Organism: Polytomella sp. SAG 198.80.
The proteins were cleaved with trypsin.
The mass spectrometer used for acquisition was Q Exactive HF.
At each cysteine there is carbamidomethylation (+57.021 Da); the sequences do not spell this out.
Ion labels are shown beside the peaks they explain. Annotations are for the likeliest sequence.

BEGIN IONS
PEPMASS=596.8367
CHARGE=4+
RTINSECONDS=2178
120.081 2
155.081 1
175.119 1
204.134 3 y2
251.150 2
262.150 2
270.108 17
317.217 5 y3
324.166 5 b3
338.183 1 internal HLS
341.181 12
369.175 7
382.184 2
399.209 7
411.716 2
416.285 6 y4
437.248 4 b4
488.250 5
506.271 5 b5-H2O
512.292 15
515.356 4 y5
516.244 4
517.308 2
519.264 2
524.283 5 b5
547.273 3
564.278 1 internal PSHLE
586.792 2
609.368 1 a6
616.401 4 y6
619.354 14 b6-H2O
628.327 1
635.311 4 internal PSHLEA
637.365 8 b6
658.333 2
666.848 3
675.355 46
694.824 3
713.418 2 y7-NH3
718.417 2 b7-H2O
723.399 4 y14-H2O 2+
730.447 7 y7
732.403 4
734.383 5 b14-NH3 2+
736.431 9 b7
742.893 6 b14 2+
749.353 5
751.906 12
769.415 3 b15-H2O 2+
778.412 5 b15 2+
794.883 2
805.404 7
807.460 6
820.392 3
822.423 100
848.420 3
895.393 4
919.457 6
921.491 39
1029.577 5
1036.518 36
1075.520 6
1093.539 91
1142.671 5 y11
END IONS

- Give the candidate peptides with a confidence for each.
  1. SVHLSLVANPSHLEAVNTVVLGK: 0.99